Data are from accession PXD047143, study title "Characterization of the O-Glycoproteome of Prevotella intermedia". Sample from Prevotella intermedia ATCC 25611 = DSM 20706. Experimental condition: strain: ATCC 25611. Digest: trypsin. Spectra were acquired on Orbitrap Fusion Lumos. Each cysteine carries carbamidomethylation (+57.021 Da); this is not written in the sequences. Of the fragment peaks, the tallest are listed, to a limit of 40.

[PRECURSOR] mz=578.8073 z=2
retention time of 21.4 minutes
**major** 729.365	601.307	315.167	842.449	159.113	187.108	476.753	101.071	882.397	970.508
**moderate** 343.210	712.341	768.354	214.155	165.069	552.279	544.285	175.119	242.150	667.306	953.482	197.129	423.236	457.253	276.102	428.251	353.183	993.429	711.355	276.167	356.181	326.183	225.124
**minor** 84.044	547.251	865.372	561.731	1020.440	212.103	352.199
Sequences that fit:
* SVQIQGSNPAR - 99%
Mods: none
Elemental formula: C47H81N17O17
Precursor mass error: +0.4 ppm
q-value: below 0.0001
Peaks accounted for: immonium Q-NH3 84.04; immonium Q 101.07; a2+ 159.11; y1+ 175.12; b2+ 187.11; int(NP) 212.10; int(QI-CO) 214.16; int(QI) 242.15; b3+ 315.17; y3-NH3+ 326.18; y3+ 343.21; y7-H2O++ 356.18; b4+ 428.25; y4+ 457.25; y9-H2O++ 476.75; y5+ 544.29; y6+ 601.31; y7-H2O+ 711.36; y7-NH3+ 712.34; y7+ 729.37; y8+ 842.45; y9-NH3+ 953.48; y9+ 970.51
Probably co-isolated: M(ox)QNTDEFTR, charge 2, m/z 579.25; its peaks: b2+ 276.10; y2+ 276.17; y3+ 423.24; y4+ 552.28; y5+ 667.31; y6+ 768.35; y7+ 882.40